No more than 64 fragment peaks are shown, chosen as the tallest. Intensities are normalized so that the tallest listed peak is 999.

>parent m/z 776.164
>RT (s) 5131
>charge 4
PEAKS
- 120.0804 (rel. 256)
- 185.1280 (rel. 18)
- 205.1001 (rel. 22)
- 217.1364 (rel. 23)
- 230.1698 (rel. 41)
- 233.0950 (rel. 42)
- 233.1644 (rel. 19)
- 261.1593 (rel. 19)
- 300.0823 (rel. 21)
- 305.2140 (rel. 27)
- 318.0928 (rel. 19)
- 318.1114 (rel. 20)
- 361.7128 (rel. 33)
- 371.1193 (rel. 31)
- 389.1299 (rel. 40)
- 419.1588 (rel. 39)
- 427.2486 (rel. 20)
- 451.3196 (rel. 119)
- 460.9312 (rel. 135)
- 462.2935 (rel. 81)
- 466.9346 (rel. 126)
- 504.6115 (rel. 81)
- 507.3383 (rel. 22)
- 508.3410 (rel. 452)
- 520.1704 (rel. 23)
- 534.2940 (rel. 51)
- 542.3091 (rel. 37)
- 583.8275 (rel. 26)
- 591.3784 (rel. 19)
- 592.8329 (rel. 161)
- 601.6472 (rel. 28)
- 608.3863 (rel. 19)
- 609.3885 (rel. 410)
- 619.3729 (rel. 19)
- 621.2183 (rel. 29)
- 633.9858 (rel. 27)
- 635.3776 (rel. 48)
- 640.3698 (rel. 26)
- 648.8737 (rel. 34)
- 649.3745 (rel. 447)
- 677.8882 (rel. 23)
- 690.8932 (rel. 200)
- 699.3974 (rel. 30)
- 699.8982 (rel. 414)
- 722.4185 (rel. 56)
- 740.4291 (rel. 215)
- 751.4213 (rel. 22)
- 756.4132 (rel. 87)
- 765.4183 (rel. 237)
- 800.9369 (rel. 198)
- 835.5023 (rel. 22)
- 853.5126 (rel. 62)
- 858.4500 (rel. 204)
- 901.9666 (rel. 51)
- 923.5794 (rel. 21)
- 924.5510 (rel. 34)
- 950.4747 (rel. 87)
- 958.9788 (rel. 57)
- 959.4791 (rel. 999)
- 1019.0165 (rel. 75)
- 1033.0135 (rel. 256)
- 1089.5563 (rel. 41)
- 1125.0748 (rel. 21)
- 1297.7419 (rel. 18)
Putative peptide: [+304.2071]-K[+304.2071]ADC[+57.0215]TITMADSDFLALMTGK[+304.2071] (very strong, 99%)
Molecular formula: C116[13C]21H228N26[15N]6O41S3
Explained intensity: 85%
Cleavages seen: 17 of 19
Protein's organism: Homo sapiens
Observed mass: 3100.627 Da
Order not fixed by the main ion series: K1-D3
Interpreted peaks: 959.4791 = b12++; 508.3410 = y2; 649.3745 = b6++; 699.8982 = b7++; 609.3885 = y3; 120.0804 = imm(F); 1033.0135 = b13++; 765.4183 = b8++; 740.4291 = y4; 858.4500 = b10++; 690.8932 = b7-H2O++; 800.9369 = b9++; 592.8329 = b5++; 451.3196 = y1; 950.4747 = b12-H2O++; 756.4132 = b8-H2O++; 462.2935 = b3++; 853.5126 = y5; 722.4185 = y4-H2O; 901.9666 = b11++; 233.0950 = internal-TM; 1089.5563 = b14++; 389.1299 = internal-ADSD; 419.1588 = internal-TMAD; 542.3091 = b4++; 924.5510 = y6; 361.7128 = y4-H2O++; 305.2140 = tag ion; 640.3698 = b6-H2O++; 583.8275 = b5-H2O++; 205.1001 = internal-TM-CO; 835.5023 = y5-H2O; 923.5794 = b3; 1125.0748 = b15++; 300.0823 = internal-DSD-H2O; 318.1114 = internal-MAD; 318.0928 = internal-DSD; 591.3784 = y3-H2O; 261.1593 = internal-FL; 233.1644 = internal-FL-CO; 1297.7419 = b6; 185.1280 = internal-LA

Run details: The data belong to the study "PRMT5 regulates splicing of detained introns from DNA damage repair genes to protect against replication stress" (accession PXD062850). Derived from Homo sapiens. The sample was digested using trypsin. Data were collected with HCD fragmentation on Orbitrap Eclipse.